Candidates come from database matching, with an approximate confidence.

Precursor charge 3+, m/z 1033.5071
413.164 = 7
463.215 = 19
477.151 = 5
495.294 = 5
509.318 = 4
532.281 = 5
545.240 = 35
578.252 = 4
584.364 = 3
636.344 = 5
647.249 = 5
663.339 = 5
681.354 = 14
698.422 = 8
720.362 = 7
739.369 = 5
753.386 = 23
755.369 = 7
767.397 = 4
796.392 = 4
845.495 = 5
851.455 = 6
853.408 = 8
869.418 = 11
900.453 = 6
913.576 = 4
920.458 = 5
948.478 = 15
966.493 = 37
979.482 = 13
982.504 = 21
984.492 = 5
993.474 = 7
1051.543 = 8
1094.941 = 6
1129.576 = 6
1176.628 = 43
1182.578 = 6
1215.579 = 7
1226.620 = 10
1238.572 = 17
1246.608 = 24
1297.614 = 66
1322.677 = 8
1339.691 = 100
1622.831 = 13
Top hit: IGGGPLGEGLDPLYPGGAFDPLNLAEDPEAF [probable, 90%]
Precursor error: +2.4 ppm | Intensity explained: 48% | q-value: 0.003
Fragment assignments: AEDP internal 413.164, y4 463.215, b6 495.294, PGGAFD internal 545.240, y5 578.252, b8-18 663.339, b8 681.354, b9-18 720.362, b10 851.455, b11-18 948.478, b11 966.493, b13 1176.628, y11 1215.579, b14 1339.691

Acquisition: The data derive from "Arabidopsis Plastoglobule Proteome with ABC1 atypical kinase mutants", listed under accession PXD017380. Sample origin: Arabidopsis thaliana. The study asks how loss of ABC1 atypical kinases changes the protein composition of chloroplast plastoglobules and thylakoids in Arabidopsis. Wild type and null mutants abc1k1, abc1k3 and abc1k6 were grown on soil, and plastoglobule and thylakoid proteins were separated on two gels (biological replicates). Each lane was cut into gel slices and analysed by label-free LC-MS/MS. Sample conditions: strain: Col-0; time: 2.5 weeks growth; medium: soil, 16 hour photoperiod. Protease used: trypsin. Spectra from Q Exactive.